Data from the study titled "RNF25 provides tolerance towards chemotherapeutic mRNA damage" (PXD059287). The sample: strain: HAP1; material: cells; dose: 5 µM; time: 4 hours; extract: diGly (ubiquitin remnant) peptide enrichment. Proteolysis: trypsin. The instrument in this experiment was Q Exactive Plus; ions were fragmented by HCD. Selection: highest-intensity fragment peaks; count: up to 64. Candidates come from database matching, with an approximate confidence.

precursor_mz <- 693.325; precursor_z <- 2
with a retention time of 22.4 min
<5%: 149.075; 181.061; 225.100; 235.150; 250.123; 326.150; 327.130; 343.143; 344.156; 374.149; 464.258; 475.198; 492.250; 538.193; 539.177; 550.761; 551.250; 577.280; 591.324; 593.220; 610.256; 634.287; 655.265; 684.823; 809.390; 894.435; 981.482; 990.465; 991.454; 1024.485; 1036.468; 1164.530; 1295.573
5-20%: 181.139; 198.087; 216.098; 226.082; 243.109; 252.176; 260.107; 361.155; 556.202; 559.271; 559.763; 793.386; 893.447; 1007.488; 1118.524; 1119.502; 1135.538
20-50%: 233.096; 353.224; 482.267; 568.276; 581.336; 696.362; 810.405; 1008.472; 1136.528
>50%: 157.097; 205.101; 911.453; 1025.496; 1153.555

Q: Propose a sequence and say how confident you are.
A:
1) TMQNTNDVETAR(+6.02) (prob. 99%)

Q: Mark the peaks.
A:
- 181.139: y1
- 198.087: int NT-H2O
- 205.101: a2
- 216.098: int NT
- 233.096: b2
- 235.150: y2-NH3
- 243.109: int QN
- 252.176: y2
- 260.107: int MQ
- 343.143: b3-H2O
- 344.156: int QNT
- 353.224: y3
- 361.155: b3
- 374.149: int MQN
- 464.258: y4-H2O
- 475.198: b4
- 482.267: y4
- 568.276: y10-H2O^2
- 577.280: y10^2
- 581.336: y5
- 634.287: y11-NH3^2
- 696.362: y6
- 793.386: y7-NH3
- 810.405: y7
- 893.447: y8-H2O
- 894.435: y8-NH3
- 911.453: y8
- 1007.488: y9-H2O
- 1008.472: y9-NH3
- 1025.496: y9
- 1135.538: y10-H2O
- 1136.528: y10-NH3
- 1153.555: y10

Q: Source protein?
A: Catenin beta-1 (CTNNB1, P35222), residues 201 to 212.

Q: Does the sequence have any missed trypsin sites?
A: No.